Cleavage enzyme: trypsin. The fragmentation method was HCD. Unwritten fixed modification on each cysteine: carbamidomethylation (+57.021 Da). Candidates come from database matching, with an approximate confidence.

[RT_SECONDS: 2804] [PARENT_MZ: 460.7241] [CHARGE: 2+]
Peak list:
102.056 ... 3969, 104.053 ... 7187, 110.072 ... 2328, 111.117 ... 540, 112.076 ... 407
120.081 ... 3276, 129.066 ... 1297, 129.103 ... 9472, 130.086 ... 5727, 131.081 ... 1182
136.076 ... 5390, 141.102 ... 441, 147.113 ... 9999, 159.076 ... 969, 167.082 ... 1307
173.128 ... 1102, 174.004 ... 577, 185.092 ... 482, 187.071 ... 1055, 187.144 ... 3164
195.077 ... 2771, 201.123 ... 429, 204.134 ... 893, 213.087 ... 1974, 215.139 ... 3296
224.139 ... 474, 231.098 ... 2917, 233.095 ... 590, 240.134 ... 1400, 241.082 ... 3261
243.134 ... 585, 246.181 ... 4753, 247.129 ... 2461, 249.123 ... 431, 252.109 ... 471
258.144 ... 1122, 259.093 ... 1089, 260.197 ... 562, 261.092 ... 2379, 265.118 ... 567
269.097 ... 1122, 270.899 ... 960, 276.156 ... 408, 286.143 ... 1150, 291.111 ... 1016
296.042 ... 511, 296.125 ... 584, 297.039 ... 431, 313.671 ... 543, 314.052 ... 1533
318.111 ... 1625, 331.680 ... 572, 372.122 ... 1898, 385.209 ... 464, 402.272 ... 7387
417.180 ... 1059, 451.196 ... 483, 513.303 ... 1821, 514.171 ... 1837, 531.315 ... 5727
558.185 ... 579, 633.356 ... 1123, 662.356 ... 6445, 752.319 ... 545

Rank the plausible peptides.
EEMEGVVK [99%]

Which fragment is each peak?
a1: 102.056
Imm-M: 104.053
y1-18: 129.103
y1-17: 130.086
y1: 147.113
EG-28 internal: 159.076
EG internal: 187.071
a2: 231.098
EM-28 internal: 233.095
b2-18: 241.082
y2: 246.181
b2: 259.093
EM internal: 261.092
MEG internal: 318.111
y6^2+: 331.680
b3-18: 372.122
EGVV internal: 385.209
y4: 402.272
MEGV internal: 417.180
y5-18: 513.303
y5: 531.315
b5-18: 558.185
y6: 662.356